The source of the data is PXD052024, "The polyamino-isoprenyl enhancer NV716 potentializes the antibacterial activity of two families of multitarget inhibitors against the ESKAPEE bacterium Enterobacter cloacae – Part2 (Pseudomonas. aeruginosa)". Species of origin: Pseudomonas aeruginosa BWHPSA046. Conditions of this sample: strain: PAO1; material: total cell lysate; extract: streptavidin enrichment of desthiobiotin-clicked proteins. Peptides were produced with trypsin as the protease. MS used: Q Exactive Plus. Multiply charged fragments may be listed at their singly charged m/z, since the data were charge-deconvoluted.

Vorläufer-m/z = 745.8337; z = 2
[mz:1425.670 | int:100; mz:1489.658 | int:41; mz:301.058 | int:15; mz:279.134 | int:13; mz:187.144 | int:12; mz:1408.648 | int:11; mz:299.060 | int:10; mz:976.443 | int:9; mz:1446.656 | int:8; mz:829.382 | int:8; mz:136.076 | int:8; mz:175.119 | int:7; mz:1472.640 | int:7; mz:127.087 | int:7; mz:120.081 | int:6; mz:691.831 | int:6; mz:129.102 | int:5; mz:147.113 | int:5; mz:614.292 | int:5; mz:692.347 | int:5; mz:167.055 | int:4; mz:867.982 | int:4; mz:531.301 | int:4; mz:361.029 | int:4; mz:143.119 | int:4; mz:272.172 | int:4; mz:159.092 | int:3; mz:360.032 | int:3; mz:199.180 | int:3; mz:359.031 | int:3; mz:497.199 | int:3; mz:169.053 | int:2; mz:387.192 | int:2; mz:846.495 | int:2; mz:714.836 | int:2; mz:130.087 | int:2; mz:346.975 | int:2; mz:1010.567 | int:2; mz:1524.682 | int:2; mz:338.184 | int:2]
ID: (pyro)-QASTGSFSQFEYR
Posterior probability: 90%
Chemical formula: C66H91N17O23
Monoisotopic mass: 1489.6474 Da
Cleavages seen: 5 of 12
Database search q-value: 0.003
Protein match: Cyclic-di-GMP receptor FimW (fimW, Q9HUK7)
Protein's organism: Pseudomonas aeruginosa
Precursor neutral mass: 1489.653 Da
Interpreted peaks:
[mz:1425.670 | int:100 | assignment:unassigned; mz:1489.658 | int:41 | assignment:unassigned; mz:301.058 | int:15 | assignment:unassigned; mz:279.134 | int:13 | assignment:unassigned; mz:187.144 | int:12 | assignment:unassigned; mz:1408.648 | int:11 | assignment:unassigned; mz:299.060 | int:10 | assignment:unassigned; mz:976.443 | int:9 | assignment:y7; mz:1446.656 | int:8 | assignment:unassigned; mz:829.382 | int:8 | assignment:y6; mz:136.076 | int:8 | assignment:imm. Y; mz:175.119 | int:7 | assignment:y1; mz:1472.640 | int:7 | assignment:unassigned; mz:127.087 | int:7 | assignment:unassigned; mz:120.081 | int:6 | assignment:imm. F; mz:691.831 | int:6 | assignment:unassigned; mz:129.102 | int:5 | assignment:unassigned; mz:147.113 | int:5 | assignment:unassigned; mz:614.292 | int:5 | assignment:y4; mz:692.347 | int:5 | assignment:unassigned; mz:167.055 | int:4 | assignment:unassigned; mz:867.982 | int:4 | assignment:unassigned; mz:531.301 | int:4 | assignment:unassigned; mz:361.029 | int:4 | assignment:unassigned; mz:143.119 | int:4 | assignment:unassigned; mz:272.172 | int:4 | assignment:unassigned; mz:159.092 | int:3 | assignment:unassigned; mz:360.032 | int:3 | assignment:unassigned; mz:199.180 | int:3 | assignment:unassigned; mz:359.031 | int:3 | assignment:unassigned; mz:497.199 | int:3 | assignment:b6-H2O; mz:169.053 | int:2 | assignment:unassigned; mz:387.192 | int:2 | assignment:unassigned; mz:846.495 | int:2 | assignment:unassigned; mz:714.836 | int:2 | assignment:unassigned; mz:130.087 | int:2 | assignment:unassigned; mz:346.975 | int:2 | assignment:unassigned; mz:1010.567 | int:2 | assignment:unassigned; mz:1524.682 | int:2 | assignment:unassigned; mz:338.184 | int:2 | assignment:y2]